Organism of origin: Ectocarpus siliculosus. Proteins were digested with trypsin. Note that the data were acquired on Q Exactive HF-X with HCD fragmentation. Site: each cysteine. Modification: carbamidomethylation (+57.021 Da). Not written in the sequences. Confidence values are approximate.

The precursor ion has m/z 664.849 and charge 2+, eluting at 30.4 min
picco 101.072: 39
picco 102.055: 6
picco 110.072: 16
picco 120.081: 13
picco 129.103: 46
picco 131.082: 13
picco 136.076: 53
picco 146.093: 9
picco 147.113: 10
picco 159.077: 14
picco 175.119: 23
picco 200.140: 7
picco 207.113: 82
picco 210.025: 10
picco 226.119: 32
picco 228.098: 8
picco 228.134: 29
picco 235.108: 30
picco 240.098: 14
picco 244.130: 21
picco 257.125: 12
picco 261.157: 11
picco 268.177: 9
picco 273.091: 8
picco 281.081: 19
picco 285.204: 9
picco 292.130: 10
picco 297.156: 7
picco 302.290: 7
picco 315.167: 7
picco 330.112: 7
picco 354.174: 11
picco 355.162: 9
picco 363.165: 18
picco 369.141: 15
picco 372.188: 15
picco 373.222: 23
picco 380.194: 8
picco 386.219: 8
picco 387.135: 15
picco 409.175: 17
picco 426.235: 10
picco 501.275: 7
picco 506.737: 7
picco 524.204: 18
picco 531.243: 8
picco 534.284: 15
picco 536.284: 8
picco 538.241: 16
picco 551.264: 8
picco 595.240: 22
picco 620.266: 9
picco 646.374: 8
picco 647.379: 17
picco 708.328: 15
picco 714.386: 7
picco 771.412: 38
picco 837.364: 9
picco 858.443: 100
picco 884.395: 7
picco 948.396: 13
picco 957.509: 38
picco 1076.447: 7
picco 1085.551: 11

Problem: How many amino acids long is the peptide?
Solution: A total of 14 residues.

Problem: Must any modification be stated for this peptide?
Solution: No, nothing to report.

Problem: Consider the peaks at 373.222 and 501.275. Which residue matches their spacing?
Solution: The spacing of 128.053 matches glutamine (Q), whose residue mass is 128.059.

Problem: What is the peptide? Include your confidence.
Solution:
* GSVQVSGGGVQPTR: 99%

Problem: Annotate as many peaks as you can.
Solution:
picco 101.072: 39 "imm(Q)"
picco 102.055: 6 "?"
picco 110.072: 16 "?"
picco 120.081: 13 "?"
picco 129.103: 46 "?"
picco 131.082: 13 "?"
picco 136.076: 53 "?"
picco 146.093: 9 "?"
picco 147.113: 10 "?"
picco 159.077: 14 "?"
picco 175.119: 23 "y1"
picco 200.140: 7 "?"
picco 207.113: 82 "?"
picco 210.025: 10 "?"
picco 226.119: 32 "b3-H2O"
picco 228.098: 8 "?"
picco 228.134: 29 "?"
picco 235.108: 30 "?"
picco 240.098: 14 "?"
picco 244.130: 21 "b3"
picco 257.125: 12 "?"
picco 261.157: 11 "?"
picco 268.177: 9 "?"
picco 273.091: 8 "?"
picco 281.081: 19 "?"
picco 285.204: 9 "?"
picco 292.130: 10 "?"
picco 297.156: 7 "internal SVQ-H2O"
picco 302.290: 7 "?"
picco 315.167: 7 "internal SVQ"
picco 330.112: 7 "?"
picco 354.174: 11 "b4-H2O"
picco 355.162: 9 "b4-NH3"
picco 363.165: 18 "?"
picco 369.141: 15 "?"
picco 372.188: 15 "b4"
picco 373.222: 23 "y3"
picco 380.194: 8 "?"
picco 386.219: 8 "?"
picco 387.135: 15 "?"
picco 409.175: 17 "?"
picco 426.235: 10 "internal VQPT"
picco 501.275: 7 "y4"
picco 506.737: 7 "?"
picco 524.204: 18 "?"
picco 531.243: 8 "?"
picco 534.284: 15 "y11-H2O++"
picco 536.284: 8 "?"
picco 538.241: 16 "?"
picco 551.264: 8 "?"
picco 595.240: 22 "?"
picco 620.266: 9 "?"
picco 646.374: 8 "?"
picco 647.379: 17 "?"
picco 708.328: 15 "?"
picco 714.386: 7 "y7"
picco 771.412: 38 "y8"
picco 837.364: 9 "?"
picco 858.443: 100 "y9"
picco 884.395: 7 "?"
picco 948.396: 13 "?"
picco 957.509: 38 "y10"
picco 1076.447: 7 "?"
picco 1085.551: 11 "?"

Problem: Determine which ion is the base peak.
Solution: m/z 858.443 is y9: the last 9 residues (SGGGVQPTR), charge 1+.

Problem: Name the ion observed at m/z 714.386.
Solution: m/z 714.386: y7, the last 7 residues (GGVQPTR), charge 1+.